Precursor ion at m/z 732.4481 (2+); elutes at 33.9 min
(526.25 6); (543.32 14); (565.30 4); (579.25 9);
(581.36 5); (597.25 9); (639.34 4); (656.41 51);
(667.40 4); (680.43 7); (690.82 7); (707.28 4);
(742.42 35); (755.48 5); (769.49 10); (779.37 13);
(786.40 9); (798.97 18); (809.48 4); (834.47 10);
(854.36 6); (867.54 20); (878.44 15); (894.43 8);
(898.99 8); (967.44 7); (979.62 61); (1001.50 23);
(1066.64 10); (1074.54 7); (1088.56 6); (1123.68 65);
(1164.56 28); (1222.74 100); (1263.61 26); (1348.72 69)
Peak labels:
ion	m/z
y5	543.32
y7 +II	769.49
y9 +PI	979.62
y10 +S	1066.64
y11 +G	1123.68
y12 +V	1222.74
y13-NH3(2+)	667.40
b6-NH3	565.30
Hits: {"LQVGSPIIIVEAPK": "fairly confident"}
Intensity explained: 39%
Backbone bonds with an ion: 6 of 13
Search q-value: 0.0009
Neutral mass: 1462.882 Da
Residues whose order the peaks leave open: L1-Q2, P6-I7, V10-K14

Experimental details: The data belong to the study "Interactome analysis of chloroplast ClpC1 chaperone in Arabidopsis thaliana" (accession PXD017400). The sample analysed here came from Arabidopsis thaliana. Experimental condition: material: rosette leaf, StrepTactin affinity eluate. Digestion of the proteins employed trypsin. The instrument used was Q Exactive.